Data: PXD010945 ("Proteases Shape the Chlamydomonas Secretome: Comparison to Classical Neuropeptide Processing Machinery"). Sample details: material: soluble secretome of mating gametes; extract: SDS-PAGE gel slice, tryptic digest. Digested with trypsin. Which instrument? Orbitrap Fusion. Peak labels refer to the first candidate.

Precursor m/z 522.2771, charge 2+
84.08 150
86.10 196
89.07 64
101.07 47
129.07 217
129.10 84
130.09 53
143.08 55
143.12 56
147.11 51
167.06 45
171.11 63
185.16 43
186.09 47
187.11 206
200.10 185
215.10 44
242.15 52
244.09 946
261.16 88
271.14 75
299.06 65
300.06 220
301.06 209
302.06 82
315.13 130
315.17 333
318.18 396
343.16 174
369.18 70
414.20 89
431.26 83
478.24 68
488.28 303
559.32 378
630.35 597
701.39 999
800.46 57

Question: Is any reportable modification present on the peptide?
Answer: No.

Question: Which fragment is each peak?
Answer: y1 +K (147.11) | y3 +GG (261.16) | y4 +G (318.18) | y5 +L (431.26) | y6 +G (488.28) | y7 +A (559.32) | y8 +A (630.35) | y9 +A (701.39) | y10 +V (800.46) | b2 +AG (129.07) | b3 +D (244.09) | b4 +V (343.16) | b5 +A (414.20) | y1-H2O (129.10) | y1-NH3 (130.09) | y2-NH3 (187.11) | y12-NH3 2+ (478.24) | a2 (101.07) | a4 (315.17) | int(AA) (143.08) | int(VA-CO) (143.12) | int(VA) (171.11) | int(AAG) (200.10) | int(DV) (215.10) | int(VAA) (242.15) | int(AAAG) (271.14) | K-NH3 immonium (84.08) | L/I immonium (86.10)

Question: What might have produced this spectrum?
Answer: AGDVAAAGLGGGK
Confidence: secure
Alternative assignments: none

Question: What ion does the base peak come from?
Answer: mz=701.39; ion=y9; description=the last 9 residues (AAAGLGGGK), charge 1+

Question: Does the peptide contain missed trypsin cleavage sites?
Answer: Zero.